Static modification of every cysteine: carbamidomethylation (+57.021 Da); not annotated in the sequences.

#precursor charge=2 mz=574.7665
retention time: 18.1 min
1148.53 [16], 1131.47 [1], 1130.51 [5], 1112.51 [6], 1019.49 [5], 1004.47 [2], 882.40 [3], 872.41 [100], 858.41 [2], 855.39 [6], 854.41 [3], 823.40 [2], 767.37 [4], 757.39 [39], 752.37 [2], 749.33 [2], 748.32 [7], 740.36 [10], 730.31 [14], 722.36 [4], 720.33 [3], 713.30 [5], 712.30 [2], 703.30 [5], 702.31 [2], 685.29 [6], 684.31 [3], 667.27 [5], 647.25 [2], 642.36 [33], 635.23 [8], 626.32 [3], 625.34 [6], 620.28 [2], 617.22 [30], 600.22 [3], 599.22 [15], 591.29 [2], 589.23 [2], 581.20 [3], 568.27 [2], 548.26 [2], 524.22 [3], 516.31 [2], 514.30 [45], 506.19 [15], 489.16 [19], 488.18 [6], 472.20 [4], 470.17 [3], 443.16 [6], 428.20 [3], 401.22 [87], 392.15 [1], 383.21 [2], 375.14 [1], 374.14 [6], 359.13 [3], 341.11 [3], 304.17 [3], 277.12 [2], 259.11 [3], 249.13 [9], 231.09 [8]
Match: EFDDQLPER
Match probability: 0.99
PTMs: none | Elemental formula: C49H73N13O19 | Calculated mass: 1147.5146 Da | Precursor error: +3.4 ppm | Bonds covered: 7 of 8 | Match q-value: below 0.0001 | Residues whose order the peaks leave open: E8-R9
Fragment matches: 259.11: b2-H2O; 277.12: b2; 304.17: y2; 374.14: b3-H2O; 383.21: y3-H2O; 392.15: b3; 401.22: y3; 428.20: y7-NH3 2+; 489.16: b4-H2O; 506.19: int. FDDQ; 514.30: y4; 617.22: b5-H2O; 625.34: y5-NH3; 635.23: b5; 642.36: y5; 730.31: b6-H2O; 740.36: y6-NH3; 748.32: b6; 757.39: y6; 854.41: y7-H2O; 855.39: y7-NH3; 872.41: y7; 1019.49: y8; 1148.53: prec

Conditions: In terms of species, the sample is from Phytophthora nicotianae. Recorded for this sample: material: zoospore flagella membrane fraction; time: zoospore stage; medium: V8 liquid medium, then 2% water agar for 7 days, zoospores released in water; extract: membrane-enriched (Mem-PER), SDS-PAGE gel band in-gel tryptic digest. Proteins were digested with trypsin. Instrument for these spectra: timsTOF Pro.